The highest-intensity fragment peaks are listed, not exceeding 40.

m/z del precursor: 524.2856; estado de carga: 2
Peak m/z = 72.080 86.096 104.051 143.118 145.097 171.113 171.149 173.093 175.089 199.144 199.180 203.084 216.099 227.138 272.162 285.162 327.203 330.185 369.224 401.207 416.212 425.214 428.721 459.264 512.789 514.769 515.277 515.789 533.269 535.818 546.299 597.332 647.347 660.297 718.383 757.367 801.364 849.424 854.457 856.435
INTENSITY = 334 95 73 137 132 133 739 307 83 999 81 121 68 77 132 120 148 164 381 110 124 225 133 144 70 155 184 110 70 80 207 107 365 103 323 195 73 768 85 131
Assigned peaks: 72.080: Imm-V, 86.096: Imm-L/I, 104.051: Imm-M, 145.097: internal-AT-28, 171.149: a2, 173.093: internal-AT, 175.089: internal-MA-28, 199.144: b2, 203.084: internal-MA, 330.185: b3, 416.212: y8-18^2, 425.214: y8^2, 459.264: y4, 515.277: precursor-18^2, 546.299: y5, 647.347: y6, 718.383: y7, 849.424: y8
Assignment: VVMATSGNLR
ID confidence: very strong
PTMs: none
Chemical formula: C43H78N14O14S
Calculated mass: 1046.5543 Da
Precursor mass error: +2.3 ppm
Cleavages seen: 5 of 9
Source protein: Family with sequence similarity 209 member B (LOC100054838, F6TI23)
Residues the ladder does not order: G7-R10

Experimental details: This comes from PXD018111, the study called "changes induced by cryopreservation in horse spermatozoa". Sample: Equus caballus. Sample conditions: material: spermatozoa; method: UHPLC-Q-TOF MS/MS, positive mode. Proteins were subjected to digestion with trypsin. MS/MS fragmentation: CID.